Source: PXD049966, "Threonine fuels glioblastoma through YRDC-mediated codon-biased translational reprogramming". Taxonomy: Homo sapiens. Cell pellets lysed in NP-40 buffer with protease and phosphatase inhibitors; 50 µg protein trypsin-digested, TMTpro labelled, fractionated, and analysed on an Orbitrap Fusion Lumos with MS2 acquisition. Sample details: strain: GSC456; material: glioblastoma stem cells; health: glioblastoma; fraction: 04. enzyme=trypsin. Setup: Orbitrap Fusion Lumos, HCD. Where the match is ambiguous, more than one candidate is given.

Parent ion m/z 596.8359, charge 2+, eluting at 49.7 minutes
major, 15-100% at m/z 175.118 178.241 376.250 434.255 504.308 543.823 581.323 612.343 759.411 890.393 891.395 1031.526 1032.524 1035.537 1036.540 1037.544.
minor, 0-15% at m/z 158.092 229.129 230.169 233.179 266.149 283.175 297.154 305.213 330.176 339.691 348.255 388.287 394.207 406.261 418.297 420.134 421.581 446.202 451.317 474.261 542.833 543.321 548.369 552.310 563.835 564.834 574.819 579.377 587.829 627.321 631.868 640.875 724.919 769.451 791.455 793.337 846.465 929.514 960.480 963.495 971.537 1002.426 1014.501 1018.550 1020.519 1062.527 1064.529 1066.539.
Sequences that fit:
- [+304.2071]-EFPPATAR	0.90
Formula: C48[13C]7H86N12[15N]2O15; Monoisotopic mass: 1191.6573 Da; Backbone bonds with an ion: 4 of 7; Source protein: Proteasome inhibitor PI31 subunit (PSMF1, Q92530); Position in protein: 157-164; Protein's organism: Homo sapiens; Residues the ladder does not order: P3-A5, T6-A7
Marked peaks: 158.092 y(1)-NH3; 175.118 y(1); 229.129 y(2)-NH3; 266.149 internal PPA; 305.213 whole tag; 330.176 y(3)-NH3; 406.261 a(1); 434.255 b(1); 581.323 b(2); 587.829 precursor-H2O 2+; 612.343 y(6); 759.411 y(7); 846.465 b(5); 1018.550 b(7)